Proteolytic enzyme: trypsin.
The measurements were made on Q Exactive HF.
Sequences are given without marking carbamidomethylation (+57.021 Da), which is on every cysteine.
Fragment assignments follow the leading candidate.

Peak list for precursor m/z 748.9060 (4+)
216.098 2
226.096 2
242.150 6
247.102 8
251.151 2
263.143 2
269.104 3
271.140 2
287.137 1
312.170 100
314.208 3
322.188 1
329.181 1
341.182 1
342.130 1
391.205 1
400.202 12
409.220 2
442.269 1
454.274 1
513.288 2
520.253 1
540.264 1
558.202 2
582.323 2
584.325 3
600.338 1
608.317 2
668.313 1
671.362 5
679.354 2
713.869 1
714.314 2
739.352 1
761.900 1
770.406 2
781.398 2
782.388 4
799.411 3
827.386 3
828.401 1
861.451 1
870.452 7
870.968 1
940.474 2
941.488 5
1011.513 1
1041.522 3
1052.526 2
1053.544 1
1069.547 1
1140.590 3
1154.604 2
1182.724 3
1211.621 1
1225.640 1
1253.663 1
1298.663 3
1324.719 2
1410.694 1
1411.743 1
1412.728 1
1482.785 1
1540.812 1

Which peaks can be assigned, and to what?
263.143 -> y2 +ML, 400.202 -> y3 +H, 513.288 -> y4 +I, 584.325 -> y5 +A, 671.362 -> y6 +S, 799.411 -> y7 +Q, 870.452 -> y8 +A, 941.488 -> y9 +A, 1069.547 -> y10 +Q, 1140.590 -> y11 +A, 1253.663 -> y12 +L, 314.208 -> b3 +SII, 442.269 -> b4 +Q, 600.338 -> b6 +SA, 1182.724 -> b11, 781.398 -> y7-H2O, 782.388 -> y7-NH3, 391.205 -> y7-H2O(2+), 1052.526 -> y10-NH3, 582.323 -> b6-H2O, 861.451 -> b16-H2O(2+), 271.140 -> AQA internal, 287.137 -> QSA internal, 322.188 -> AIH internal, 329.181 -> IQS internal, 342.130 -> PED internal, 409.220 -> SAIH internal, 558.202 -> PEDSE internal

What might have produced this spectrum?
{"SIIQSAVTLLRPEDSELAQAAQSAIHML": "firm"}

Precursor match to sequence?
That is an error of +8.3 ppm, since the calculated m/z is 748.8998.